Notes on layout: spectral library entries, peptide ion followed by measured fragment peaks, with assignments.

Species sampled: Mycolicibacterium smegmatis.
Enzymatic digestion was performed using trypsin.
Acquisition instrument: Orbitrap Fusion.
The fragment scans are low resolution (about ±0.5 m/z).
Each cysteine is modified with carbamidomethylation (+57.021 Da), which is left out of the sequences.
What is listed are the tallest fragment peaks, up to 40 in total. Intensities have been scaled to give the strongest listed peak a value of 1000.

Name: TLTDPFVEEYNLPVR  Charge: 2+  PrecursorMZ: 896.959
- 171.10 [75]
- 175.16 [78] [y1]
- 185.12 [49]
- 187.09 [1000] [a2]
- 197.14 [41] [b2-H2O]
- 215.15 [505] [b2]
- 217.12 [260]
- 245.06 [244]
- 312.11 [43]
- 316.30 [87] [b3]
- 344.13 [97]
- 354.27 [51] [y3-NH3]
- 360.21 [91]
- 371.20 [231] [y3]
- 413.27 [88] [b4-H2O]
- 427.20 [56]
- 431.22 [99] [b4]
- 443.22 [40]
- 473.28 [59]
- 484.28 [84] [y4]
- 560.38 [56]
- 598.33 [83] [y5]
- 657.37 [40] [b6-H2O]
- 673.01 [75] [y11-H2O^2]
- 681.76 [102] [y11^2]
- 761.39 [176] [y6]
- 890.55 [218] [y7]
- 891.45 [53] [y7 13C]
- 937.33 [66]
- 992.26 [43]
- 1002.49 [53] [y8-NH3]
- 1019.52 [596] [y8]
- 1020.51 [160] [y8 13C]
- 1036.52 [54]
- 1118.63 [438] [y9]
- 1119.57 [114] [y9 13C]
- 1265.70 [147] [y10]
- 1266.65 [79] [y10 13C]
- 1362.69 [555] [y11]
- 1363.73 [270] [y11 13C]
Certainty: 99%

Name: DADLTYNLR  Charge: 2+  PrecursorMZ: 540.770
- 120.22 [90]
- 141.07 [104]
- 143.08 [280]
- 159.10 [861] [a2]
- 171.12 [123]
- 175.11 [281] [y1]
- 187.09 [611] [b2]
- 201.18 [242]
- 230.16 [81]
- 237.14 [81]
- 288.16 [81] [y2]
- 302.11 [623] [b3]
- 303.22 [176]
- 347.16 [73]
- 385.18 [91] [y3-NH3]
- 402.24 [281] [y3]
- 430.22 [123]
- 478.20 [77]
- 501.30 [158]
- 545.33 [80]
- 565.29 [515] [y4]
- 566.30 [86] [y4 13C]
- 584.31 [87]
- 648.36 [114] [y5-H2O]
- 666.36 [1000] [y5]
- 667.33 [184] [y5 13C]
- 685.41 [86]
- 699.41 [115]
- 703.41 [199]
- 705.33 [67]
- 721.36 [194]
- 761.39 [70] [y6-H2O]
- 779.48 [451] [y6]
- 780.46 [76] [y6 13C]
- 802.52 [76]
- 820.45 [73]
- 846.50 [192]
- 894.49 [527] [y7]
- 895.47 [116] [y7 13C]
- 910.43 [96]
Certainty: 99%

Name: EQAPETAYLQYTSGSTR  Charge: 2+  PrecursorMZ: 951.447
- 129.16 [784]
- 130.10 [230]
- 136.18 [321] [imm Y]
- 147.06 [261]
- 169.07 [295]
- 175.13 [400] [y1]
- 186.15 [514]
- 199.15 [404]
- 227.09 [570]
- 228.17 [308]
- 232.17 [345]
- 240.10 [1000] [b2-H2O]
- 258.08 [643] [b2]
- 285.14 [539]
- 310.15 [485]
- 311.13 [340]
- 328.13 [489]
- 329.16 [340]
- 347.17 [319]
- 384.23 [285]
- 461.27 [254]
- 507.24 [506] [y5]
- 534.26 [240]
- 562.28 [220]
- 608.25 [511] [y6]
- 771.33 [713] [y7]
- 772.36 [230] [y7 13C]
- 778.40 [293] [y14-H2O^2]
- 787.57 [382] [y14^2]
- 899.43 [878] [y8]
- 919.12 [266]
- 1012.53 [810] [y9]
- 1013.51 [291] [y9 13C]
- 1089.51 [510]
- 1090.46 [251]
- 1175.56 [909] [y10]
- 1176.54 [279] [y10 13C]
- 1246.69 [405] [y11]
- 1247.66 [226] [y11 13C]
- 1347.68 [272] [y12]
Certainty: 99%

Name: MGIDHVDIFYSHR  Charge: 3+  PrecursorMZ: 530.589
- 120.23 [216] [imm F]
- 131.11 [264]
- 136.07 [351] [imm Y]
- 141.01 [471]
- 158.96 [242]
- 175.13 [854] [y1]
- 187.11 [666]
- 215.13 [207]
- 253.17 [198]
- 256.05 [560]
- 271.19 [176]
- 274.10 [423] [a3]
- 288.20 [1000]
- 314.21 [243]
- 343.29 [191]
- 345.14 [226]
- 360.49 [227]
- 395.15 [197]
- 399.27 [494] [y3]
- 488.28 [443]
- 559.22 [281]
- 561.33 [285]
- 562.27 [622] [y4]
- 587.27 [186] [y9^2 or b10-H2O^2]
- 637.36 [206]
- 687.42 [595]
- 688.37 [246]
- 689.39 [379]
- 709.32 [482] [y5]
- 729.99 [195] [y12^2]
- 730.71 [240]
- 768.38 [256] [b7]
- 788.39 [263]
- 822.44 [332] [y6]
- 846.44 [234]
- 901.48 [350]
- 902.47 [212]
- 937.46 [496] [y7]
- 938.45 [201] [y7 13C]
- 1036.61 [218] [y8]
Certainty: 99%